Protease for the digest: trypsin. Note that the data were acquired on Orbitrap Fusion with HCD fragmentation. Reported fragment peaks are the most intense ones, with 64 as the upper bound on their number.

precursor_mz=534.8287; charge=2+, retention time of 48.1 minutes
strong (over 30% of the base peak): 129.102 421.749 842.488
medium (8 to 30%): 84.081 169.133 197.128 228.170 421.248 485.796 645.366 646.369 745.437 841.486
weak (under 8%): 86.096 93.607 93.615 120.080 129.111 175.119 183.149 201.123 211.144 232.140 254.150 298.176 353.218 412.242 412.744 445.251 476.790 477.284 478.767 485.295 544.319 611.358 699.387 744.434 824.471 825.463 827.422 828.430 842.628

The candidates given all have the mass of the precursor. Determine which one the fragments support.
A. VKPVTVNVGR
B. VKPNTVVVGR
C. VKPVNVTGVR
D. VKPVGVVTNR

VKPVTVNVGR, listed as A.

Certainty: 0.99
Fragment annotation: 84.081 is immonium K-NH3; 175.119 is y(1); 211.144 is b(2)-NH3; 228.170 is b(2); 232.140 is y(2); 298.176 is int. PVT; 412.242 is y(8)-H2O^2+; 421.248 is y(8)^2+; 445.251 is y(4); 485.295 is y(9)^2+; 544.319 is y(5); 645.366 is y(6); 744.434 is y(7); 841.486 is y(8)